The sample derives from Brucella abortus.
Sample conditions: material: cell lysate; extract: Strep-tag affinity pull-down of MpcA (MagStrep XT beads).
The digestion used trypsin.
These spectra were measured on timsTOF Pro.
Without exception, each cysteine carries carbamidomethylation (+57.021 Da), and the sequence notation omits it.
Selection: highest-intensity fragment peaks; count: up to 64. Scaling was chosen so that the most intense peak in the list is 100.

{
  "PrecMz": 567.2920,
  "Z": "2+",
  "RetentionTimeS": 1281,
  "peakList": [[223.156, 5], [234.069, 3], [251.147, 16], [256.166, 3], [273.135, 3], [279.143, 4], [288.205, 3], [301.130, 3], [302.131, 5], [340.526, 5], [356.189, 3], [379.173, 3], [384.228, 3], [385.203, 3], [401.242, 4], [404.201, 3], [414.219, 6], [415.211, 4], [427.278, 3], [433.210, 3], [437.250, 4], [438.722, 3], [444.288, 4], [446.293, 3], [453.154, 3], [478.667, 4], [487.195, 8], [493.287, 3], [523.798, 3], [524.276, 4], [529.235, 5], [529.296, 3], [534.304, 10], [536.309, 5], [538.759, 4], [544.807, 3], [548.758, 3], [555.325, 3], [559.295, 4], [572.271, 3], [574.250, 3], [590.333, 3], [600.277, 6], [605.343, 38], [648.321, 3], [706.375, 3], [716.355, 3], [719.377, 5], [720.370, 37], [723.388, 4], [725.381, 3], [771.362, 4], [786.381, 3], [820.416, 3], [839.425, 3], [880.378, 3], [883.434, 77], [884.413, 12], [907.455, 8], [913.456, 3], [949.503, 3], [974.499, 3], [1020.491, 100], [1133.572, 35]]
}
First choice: IHYDAPYVR
How sure: near certain, 99%
Mass error: +2.6 ppm | Bonds covered: 6 of 8 | Source protein: FAS1-like dehydratase domain-containing protein (BruAb2_0162, Q579S8) | Location: 192-200 | Observed mass: 1132.569 Da | Residues the ladder does not order: Y7-R9
Marked peaks:
1020.491,y8
883.434,y7
605.343,y5
720.370,y6
1133.572,prec
251.147,b2
534.304,y4
487.195,internal HYDA
414.219,b3
600.277,b5
223.156,a2
529.235,b4
437.250,y3
301.130,internal HY
273.135,internal HY-28
433.210,y7-18^2